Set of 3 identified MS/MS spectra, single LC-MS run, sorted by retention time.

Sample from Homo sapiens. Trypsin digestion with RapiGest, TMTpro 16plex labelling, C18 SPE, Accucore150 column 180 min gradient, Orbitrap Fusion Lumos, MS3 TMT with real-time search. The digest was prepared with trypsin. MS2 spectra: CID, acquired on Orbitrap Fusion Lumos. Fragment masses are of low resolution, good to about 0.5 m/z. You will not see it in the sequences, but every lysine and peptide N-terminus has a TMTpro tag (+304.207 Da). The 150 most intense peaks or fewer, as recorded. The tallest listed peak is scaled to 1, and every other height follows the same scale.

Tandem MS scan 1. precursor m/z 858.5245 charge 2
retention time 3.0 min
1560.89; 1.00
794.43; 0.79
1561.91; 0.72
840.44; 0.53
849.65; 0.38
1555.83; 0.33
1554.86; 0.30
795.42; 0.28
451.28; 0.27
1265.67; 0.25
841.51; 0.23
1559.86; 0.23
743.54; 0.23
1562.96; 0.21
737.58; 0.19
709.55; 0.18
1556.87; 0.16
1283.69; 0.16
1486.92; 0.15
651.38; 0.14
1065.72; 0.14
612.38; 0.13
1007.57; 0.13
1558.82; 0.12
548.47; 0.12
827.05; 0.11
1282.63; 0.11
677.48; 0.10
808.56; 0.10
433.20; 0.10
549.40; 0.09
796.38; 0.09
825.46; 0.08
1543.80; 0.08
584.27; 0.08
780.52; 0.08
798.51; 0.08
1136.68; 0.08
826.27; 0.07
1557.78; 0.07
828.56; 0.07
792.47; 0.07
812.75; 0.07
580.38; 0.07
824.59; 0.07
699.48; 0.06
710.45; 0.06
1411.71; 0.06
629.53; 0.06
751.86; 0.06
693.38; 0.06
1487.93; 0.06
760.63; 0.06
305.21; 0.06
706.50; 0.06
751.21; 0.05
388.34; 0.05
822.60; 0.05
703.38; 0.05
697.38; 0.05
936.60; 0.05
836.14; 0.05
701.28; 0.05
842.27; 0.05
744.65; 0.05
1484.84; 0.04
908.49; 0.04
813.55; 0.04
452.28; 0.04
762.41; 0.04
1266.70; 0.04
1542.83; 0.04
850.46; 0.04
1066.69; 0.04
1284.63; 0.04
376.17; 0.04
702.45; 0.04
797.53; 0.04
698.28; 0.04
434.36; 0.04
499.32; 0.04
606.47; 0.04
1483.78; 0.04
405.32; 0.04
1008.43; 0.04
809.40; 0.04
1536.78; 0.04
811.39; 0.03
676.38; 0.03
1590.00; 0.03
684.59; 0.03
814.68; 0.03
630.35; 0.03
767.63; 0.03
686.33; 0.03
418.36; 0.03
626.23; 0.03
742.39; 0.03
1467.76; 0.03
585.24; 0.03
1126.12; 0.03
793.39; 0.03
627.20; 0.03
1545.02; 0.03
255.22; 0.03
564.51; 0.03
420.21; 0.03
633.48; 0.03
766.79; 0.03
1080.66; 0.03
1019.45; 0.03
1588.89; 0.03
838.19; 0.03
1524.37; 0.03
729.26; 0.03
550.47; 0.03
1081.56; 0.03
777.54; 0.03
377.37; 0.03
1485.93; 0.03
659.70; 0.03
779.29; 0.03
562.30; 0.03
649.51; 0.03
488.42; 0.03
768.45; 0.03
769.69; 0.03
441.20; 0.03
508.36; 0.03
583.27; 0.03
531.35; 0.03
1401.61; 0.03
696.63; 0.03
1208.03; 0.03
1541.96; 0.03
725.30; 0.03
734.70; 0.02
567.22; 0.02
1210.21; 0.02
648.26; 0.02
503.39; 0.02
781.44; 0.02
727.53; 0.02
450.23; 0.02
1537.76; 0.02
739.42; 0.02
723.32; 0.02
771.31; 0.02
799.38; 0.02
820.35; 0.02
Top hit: KAAGAEEK
ID confidence: fairly confident
PTMs: only the fixed ones | Theoretical neutral mass: 1715.0399 Da | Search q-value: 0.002 | From protein: E3 SUMO-protein ligase CBX4 (CBX4, O00257) | Residues the ladder does not order: A3-G4
Fragment matches: 433.20 = y1-H2O; 434.36 = y1-H2O iso1; 451.28 = y1; 452.28 = y1 iso1; 562.30 = y2-H2O; 580.38 = y2; 709.55 = a1; 737.58 = b1; 762.41 = y4-H2O; 808.56 = b2; 809.40 = b2 iso1; 849.65 = parent-H2O 2+; 908.49 = y6; 936.60 = b4; 1007.57 = b5; 1008.43 = b5 iso1; 1136.68 = b6; 1265.67 = b7; 1266.70 = b7 iso1

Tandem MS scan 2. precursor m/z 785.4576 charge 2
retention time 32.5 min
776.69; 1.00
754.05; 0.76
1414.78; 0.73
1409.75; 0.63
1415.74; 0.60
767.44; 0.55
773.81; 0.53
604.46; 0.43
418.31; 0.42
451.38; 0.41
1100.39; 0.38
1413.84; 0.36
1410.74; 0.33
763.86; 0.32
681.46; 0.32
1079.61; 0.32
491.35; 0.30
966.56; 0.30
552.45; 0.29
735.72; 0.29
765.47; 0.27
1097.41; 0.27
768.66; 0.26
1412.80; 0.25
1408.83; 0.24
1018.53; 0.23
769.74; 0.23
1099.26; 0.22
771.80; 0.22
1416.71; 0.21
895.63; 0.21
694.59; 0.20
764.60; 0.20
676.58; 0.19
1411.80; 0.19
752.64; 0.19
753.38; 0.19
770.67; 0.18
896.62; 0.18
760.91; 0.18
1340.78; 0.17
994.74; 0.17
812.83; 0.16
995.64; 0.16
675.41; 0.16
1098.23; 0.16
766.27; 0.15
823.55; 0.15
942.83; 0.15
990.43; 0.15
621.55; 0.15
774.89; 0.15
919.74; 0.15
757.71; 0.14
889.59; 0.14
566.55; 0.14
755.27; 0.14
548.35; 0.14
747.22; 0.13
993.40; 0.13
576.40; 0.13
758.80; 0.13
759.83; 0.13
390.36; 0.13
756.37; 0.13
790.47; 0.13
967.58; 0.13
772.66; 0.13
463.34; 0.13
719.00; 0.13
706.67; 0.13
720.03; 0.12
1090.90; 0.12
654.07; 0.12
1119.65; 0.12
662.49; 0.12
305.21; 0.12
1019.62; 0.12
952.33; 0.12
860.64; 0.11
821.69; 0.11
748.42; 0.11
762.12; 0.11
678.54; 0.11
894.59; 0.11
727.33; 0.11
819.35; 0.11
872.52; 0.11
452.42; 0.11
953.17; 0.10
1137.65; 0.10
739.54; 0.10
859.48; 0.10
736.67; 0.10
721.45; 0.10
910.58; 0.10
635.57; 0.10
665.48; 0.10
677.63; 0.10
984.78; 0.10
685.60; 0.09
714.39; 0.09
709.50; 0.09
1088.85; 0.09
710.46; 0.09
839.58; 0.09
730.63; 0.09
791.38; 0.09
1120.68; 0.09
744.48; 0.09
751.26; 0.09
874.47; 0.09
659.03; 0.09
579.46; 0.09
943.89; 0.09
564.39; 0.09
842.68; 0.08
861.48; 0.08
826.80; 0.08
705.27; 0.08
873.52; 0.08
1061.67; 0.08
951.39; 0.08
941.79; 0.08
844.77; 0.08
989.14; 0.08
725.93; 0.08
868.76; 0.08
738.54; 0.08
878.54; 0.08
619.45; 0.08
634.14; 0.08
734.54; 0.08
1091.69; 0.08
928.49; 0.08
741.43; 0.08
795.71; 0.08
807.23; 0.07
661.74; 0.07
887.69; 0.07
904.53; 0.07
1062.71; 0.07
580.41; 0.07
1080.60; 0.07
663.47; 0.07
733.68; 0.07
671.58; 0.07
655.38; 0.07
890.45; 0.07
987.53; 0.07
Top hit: WIADVETK
ID confidence: confident
PTMs: only the fixed ones | Theoretical neutral mass: 1568.9059 Da | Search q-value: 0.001 | From protein: E3 ISG15--protein ligase HERC5 (HERC5, Q9UII4) | Residues the ladder does not order: none
Fragment matches: 451.38 = y1; 452.42 = y1 iso1; 463.34 = a1; 491.35 = b1; 552.45 = y2; 576.40 = a2; 604.46 = b2; 675.41 = b3; 681.46 = y3; 776.69 = parent-H2O 2+; 790.47 = b4; 878.54 = y5-NH3; 889.59 = b5; 890.45 = b5 iso1; 895.63 = y5; 966.56 = y6; 967.58 = y6 iso1; 1018.53 = b6; 1019.62 = b6 iso1; 1061.67 = y7-H2O; 1079.61 = y7; 1080.60 = y7 iso1; 1119.65 = b7; 1120.68 = b7 iso1

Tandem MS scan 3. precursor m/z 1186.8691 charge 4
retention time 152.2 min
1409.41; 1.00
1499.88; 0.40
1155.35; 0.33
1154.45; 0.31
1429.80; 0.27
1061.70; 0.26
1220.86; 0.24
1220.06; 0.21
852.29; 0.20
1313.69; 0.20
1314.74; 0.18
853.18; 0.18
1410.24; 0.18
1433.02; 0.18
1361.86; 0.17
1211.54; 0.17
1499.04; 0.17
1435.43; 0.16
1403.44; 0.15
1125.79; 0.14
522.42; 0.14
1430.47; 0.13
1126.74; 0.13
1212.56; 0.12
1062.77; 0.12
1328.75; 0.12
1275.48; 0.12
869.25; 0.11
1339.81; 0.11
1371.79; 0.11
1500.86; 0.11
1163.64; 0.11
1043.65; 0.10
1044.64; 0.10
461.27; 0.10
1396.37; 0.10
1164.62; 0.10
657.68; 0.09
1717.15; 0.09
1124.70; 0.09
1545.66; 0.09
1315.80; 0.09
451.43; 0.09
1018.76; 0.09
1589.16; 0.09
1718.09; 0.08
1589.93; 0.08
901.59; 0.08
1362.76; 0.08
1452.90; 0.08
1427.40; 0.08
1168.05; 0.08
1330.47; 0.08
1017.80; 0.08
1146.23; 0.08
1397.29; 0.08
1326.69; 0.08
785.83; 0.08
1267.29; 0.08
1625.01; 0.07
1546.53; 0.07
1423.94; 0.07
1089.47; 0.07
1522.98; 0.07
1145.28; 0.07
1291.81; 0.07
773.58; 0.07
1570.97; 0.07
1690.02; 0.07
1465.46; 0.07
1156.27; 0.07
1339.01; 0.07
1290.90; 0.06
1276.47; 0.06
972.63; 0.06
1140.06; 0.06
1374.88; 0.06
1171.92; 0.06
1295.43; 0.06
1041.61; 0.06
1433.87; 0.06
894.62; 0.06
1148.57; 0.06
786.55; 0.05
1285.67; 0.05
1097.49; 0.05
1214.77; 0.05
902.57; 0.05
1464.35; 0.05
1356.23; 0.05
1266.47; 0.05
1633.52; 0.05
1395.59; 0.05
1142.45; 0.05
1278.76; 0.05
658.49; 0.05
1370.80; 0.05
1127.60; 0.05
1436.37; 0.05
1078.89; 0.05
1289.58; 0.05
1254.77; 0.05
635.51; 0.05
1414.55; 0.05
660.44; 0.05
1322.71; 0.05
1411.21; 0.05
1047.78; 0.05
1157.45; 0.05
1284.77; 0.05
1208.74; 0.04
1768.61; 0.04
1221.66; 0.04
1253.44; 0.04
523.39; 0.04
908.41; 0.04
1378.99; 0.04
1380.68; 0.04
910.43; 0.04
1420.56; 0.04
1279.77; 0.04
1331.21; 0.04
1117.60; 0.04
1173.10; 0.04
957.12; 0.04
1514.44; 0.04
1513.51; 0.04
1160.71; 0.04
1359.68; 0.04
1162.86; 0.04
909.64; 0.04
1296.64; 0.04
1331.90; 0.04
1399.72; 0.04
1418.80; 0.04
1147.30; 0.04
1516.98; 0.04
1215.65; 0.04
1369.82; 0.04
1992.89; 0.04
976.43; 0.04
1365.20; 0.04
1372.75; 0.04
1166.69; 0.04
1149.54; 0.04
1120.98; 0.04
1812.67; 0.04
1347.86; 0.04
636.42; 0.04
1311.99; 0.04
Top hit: QNLLQAAGNVGQASGELLQQIGESDTDPHFQDALMQLAK
ID confidence: confident
PTMs: only the fixed ones | Theoretical neutral mass: 4743.4423 Da | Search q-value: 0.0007 | From protein: Talin-1 (TLN1, Q9Y490) | Residues the ladder does not order: Q1-L3, G8-N9, A13-I21, G22-S24, D25-D27, P28-L34, M35-Q36
Fragment matches: 451.43 = y1; 522.42 = y2; 523.39 = y2 iso1; 635.51 = y3; 660.44 = b3; 773.58 = b4; 852.29 = y12 2+; 894.62 = y5; 901.59 = b5; 902.57 = b5 iso1; 972.63 = b6; 1017.80 = y15 2+; 1043.65 = b7; 1125.79 = y17 2+ or y28 3+; 1154.45 = b20-H2O 2+ or y18 2+; 1214.77 = b9; 1215.65 = b9 iso1; 1220.06 = b21 2+; 1313.69 = b10; 1314.74 = b10 iso1; 1370.80 = b11; 1499.04 = b12